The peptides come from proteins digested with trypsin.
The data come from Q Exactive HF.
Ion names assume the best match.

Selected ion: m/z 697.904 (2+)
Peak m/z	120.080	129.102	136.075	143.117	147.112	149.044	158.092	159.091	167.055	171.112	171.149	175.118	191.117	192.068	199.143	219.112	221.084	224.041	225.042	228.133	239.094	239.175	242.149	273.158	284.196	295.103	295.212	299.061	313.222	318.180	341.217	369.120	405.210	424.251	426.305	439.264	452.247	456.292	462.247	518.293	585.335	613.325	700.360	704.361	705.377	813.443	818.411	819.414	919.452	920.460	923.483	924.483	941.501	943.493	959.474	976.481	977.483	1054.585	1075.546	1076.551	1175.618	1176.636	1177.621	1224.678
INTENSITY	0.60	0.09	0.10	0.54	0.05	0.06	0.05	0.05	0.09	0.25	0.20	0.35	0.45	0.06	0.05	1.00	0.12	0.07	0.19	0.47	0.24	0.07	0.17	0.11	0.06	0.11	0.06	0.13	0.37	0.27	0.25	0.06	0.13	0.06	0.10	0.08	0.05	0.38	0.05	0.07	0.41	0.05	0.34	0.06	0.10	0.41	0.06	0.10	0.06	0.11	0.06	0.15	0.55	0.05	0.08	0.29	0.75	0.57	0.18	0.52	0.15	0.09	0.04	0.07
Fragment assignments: y_9 = 1054.585; y_8 = 941.501; a_2 = 143.117; b_3 = 228.133; y_7 = 813.443; y_5 = 585.335; y_4 = 456.292; a_4 = 313.222; y_1 = 175.118; y_6 = 700.360; b_2 = 171.112; b_4 = 341.217; y_8-NH3 = 924.483; y_4-NH3 = 439.264; y_8-H2O = 923.483; int(IGI) = 284.196; y_1-NH3 = 158.092; y_8-H2O++ = 462.247
Possible identities:
* GIGIIQIDEPALR - 99%
Modifications: none | Calculated mass: 1393.7929 Da | Bonds covered: 9 of 12 | Termini: one end was not made by the enzyme | Order taken from the database: G1-I2, P10-L12